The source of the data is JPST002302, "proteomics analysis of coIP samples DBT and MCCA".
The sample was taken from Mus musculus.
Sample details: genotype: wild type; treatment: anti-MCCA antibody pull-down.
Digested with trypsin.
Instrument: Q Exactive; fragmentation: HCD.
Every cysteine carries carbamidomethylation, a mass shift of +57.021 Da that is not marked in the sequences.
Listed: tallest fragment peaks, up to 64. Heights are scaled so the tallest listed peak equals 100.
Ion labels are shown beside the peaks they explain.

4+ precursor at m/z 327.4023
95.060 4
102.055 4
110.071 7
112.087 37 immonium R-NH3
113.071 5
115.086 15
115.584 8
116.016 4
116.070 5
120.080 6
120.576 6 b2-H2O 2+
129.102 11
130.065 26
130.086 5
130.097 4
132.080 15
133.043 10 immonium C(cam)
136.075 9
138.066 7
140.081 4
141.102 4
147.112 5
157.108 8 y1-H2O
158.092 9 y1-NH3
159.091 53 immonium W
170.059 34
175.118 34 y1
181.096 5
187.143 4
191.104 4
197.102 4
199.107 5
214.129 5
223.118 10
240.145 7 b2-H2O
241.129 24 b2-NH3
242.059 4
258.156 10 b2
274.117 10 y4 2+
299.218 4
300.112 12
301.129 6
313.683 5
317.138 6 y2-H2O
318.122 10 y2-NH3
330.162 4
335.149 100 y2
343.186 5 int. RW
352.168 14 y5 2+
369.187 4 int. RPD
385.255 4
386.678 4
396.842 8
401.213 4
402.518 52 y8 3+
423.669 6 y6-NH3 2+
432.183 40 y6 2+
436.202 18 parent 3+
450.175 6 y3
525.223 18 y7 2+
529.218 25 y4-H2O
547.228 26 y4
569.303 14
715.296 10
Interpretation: TRWCRPDCR
Confidence: 99%
Modifications: only the fixed ones; Monoisotopic mass: 1305.5819 Da; Precursor mass error: -1.4 ppm; Matched intensity: 64%; Backbone bonds with an ion: 8 of 8